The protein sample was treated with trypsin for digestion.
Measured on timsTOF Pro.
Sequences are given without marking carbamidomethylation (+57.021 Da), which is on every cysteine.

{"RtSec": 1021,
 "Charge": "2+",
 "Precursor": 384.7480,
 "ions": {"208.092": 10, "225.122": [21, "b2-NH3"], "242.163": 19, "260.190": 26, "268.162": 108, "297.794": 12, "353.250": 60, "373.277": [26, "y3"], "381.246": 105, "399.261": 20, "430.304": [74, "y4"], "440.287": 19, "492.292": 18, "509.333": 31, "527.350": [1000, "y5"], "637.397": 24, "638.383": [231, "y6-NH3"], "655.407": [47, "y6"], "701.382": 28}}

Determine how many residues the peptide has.
It contains 7 residues.

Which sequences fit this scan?
LQPGLLK
Estimated confidence: 99%
Could also be: n/a

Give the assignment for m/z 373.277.
m/z 373.277 is due to y3, that is, the last 3 residues (LLK), charge 1+.

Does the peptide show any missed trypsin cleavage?
Missed sites: 0.

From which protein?
Fructose-bisphosphate aldolase (PDIGIT_LOCUS13135, A0A9W4UQG6), residues 237 to 243.

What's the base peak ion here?
Peak at m/z 527.350, assigned y5: the last 5 residues (PGLLK), charge 1+.